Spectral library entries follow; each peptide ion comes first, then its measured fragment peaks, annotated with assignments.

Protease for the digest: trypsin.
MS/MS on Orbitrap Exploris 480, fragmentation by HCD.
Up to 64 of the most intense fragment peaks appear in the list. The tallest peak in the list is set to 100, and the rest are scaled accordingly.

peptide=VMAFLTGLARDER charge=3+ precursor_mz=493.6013
104.054:6 (immonium M)
120.082:11 (immonium F)
131.083:18 (internal TG-CO)
148.018:5
155.119:31
159.078:7 (internal TG)
170.063:5
175.122:14 (y1)
191.120:4
203.123:44 (a2)
231.117:10 (b2)
260.961:5
304.164:43 (y2)
459.248:11 (y8^2)
505.290:13
515.792:13 (y9^2)
561.837:18
589.321:28 (y10^2)
605.347:13
624.842:100 (y11^2)
653.861:5
662.867:25
690.363:28 (y12^2)
698.383:5
703.370:5
740.373:7
799.411:8 (y7-NH3)
861.507:6
874.487:9
900.458:6 (y8-NH3)
945.523:20
1076.568:7
1332.790:5
Est. probability: 99%

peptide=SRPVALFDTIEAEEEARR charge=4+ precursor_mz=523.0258
110.072:8
120.081:84 (immonium F)
129.104:7
136.076:10
138.280:5
147.114:6
159.115:6
171.077:5
175.121:14 (y1)
187.146:19 (internal TI-CO)
199.183:5
201.126:5
201.634:6 (y3^2)
215.141:8 (internal TI)
227.116:5 (b2-NH3)
235.110:6 (internal FD-CO)
263.102:10 (internal FD)
272.175:9
278.494:5
400.222:6
423.566:6
430.716:17 (y7^2)
440.264:13 (b4)
455.732:6
483.308:9 (a5)
486.244:10
495.238:55 (y8^2)
506.296:8
508.587:8
511.301:76 (b5)
514.285:8
517.299:6
551.781:47 (y9^2)
586.321:6
593.305:7 (y10-H2O^2)
596.390:19 (a6)
602.305:57 (y10^2)
624.388:69 (b6)
634.842:10
643.322:7 (y5-NH3)
650.807:22 (y11-H2O^2)
651.320:16
659.818:100 (y11^2)
660.830:12
724.348:21 (y12-H2O^2)
733.352:42 (y12^2)
775.433:9
790.389:8
832.477:15
860.424:7 (y7)
886.488:13 (b8)
887.506:11
888.515:29
972.442:7 (y8-NH3)
987.535:6 (b9)
Est. probability: 99%

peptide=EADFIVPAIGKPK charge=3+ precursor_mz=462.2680
102.056:7 (a1)
120.081:72 (immonium F)
120.091:6
129.103:23 (y1-H2O)
136.077:6
141.104:17 (internal PA-CO)
147.114:7 (y1)
155.083:11
169.098:24 (internal PA)
173.094:11 (a2)
183.078:7 (b2-H2O)
185.166:10 (internal IV-CO)
186.126:13 (internal GK)
197.130:6 (internal VP)
213.161:5 (internal IV)
233.166:10 (internal FI-CO)
235.110:22 (internal DF-CO)
244.167:18 (y2)
261.161:8 (internal FI)
263.105:13 (internal DF)
282.182:9 (internal PAI)
298.105:14 (b3-H2O)
299.213:6 (internal IGK)
316.117:11 (b3)
334.146:6
346.729:7
355.734:100 (y7^2)
376.189:9 (internal DFI)
405.270:16 (y8^2)
407.206:9
417.180:12
429.285:24 (y4)
435.191:11
442.198:6
445.176:18 (b4-H2O)
450.871:6
456.876:12
457.211:14
467.301:20 (internal PAIGK)
530.261:5
531.251:7
542.371:31 (y5)
558.260:6 (b5-H2O)
572.751:12
576.271:14 (b5)
613.409:26 (y6)
710.319:8
710.461:81 (y7)
Est. probability: 99%

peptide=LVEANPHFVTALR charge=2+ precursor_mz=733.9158
110.072:72 (immonium H)
129.103:7
136.076:5
175.120:18 (y1)
181.110:30
183.077:4
185.166:29 (a2)
200.104:7
209.104:99
213.161:21 (b2)
235.119:6 (internal PH)
315.132:5 (internal EAN)
319.153:28
329.147:7
337.165:14
342.204:15 (b3)
377.198:7
413.241:9 (b4)
422.249:13 (y7^2)
428.217:5
438.210:4
460.289:8 (y4)
466.206:20
470.774:31 (y8^2)
482.262:4
490.281:6
527.285:5 (b5)
527.799:6 (y9^2)
537.244:23
559.362:12 (y5)
561.317:6
563.316:13 (y10^2)
608.279:20
618.831:10 (y11-H2O^2)
619.326:11 (y11-NH3^2)
620.832:4
627.838:23 (y11^2)
632.359:14
677.368:8 (y12^2)
682.853:7
706.429:23 (y6)
716.368:15
724.880:32
725.385:48
731.431:14
736.343:8
802.466:12
835.408:6
843.494:13 (y7)
859.488:49
930.522:44
940.542:100 (y8)
977.482:6
1001.560:45
1054.586:23 (y9)
1090.559:5
1125.603:13
1126.630:9
1130.601:50
1240.659:4
1241.641:11
1254.667:23 (y11)
1258.663:95
1329.700:40
Est. probability: 99%